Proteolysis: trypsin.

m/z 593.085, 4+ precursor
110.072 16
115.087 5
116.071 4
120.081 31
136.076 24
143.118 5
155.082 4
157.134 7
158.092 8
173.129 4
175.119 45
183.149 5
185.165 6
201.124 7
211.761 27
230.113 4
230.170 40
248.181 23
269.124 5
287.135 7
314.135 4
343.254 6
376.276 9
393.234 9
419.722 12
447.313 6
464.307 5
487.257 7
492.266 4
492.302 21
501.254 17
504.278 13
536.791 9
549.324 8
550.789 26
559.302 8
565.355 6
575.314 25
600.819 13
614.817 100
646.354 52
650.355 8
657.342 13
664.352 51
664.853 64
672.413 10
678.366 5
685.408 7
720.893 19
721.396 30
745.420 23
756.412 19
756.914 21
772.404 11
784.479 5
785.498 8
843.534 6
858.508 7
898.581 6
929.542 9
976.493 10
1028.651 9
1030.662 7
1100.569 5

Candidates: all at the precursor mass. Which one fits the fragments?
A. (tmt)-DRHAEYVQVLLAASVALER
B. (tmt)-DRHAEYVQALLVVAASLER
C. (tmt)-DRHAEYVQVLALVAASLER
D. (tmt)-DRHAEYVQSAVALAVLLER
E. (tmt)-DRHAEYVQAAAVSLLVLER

Option C. Tally of matched b and y ions: 10 for A, 10 for B, 15 for C, 6 for D and 6 for E.

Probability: 0.99
Annotation:
ion	m/z
imm(H)	110.07
imm(Y)	136.08
y1-NH3	158.09
internal SL-CO	173.13
y1	175.12
internal SL	201.12
internal AAS	230.11
whole tag	230.17
y2-NH3	287.14
b5^2	419.72
y4-NH3	487.26
b6^2	501.25
y4	504.28
b7^2	550.79
y5	575.31
b8^2	614.82
y6	646.35
b9^2	664.35
b9^2+i	664.85
b10^2	720.89
b10^2+i	721.40
y7	745.42
b11^2	756.41
b11^2+i	756.91
y8	858.51
y9	929.54
b7	1100.57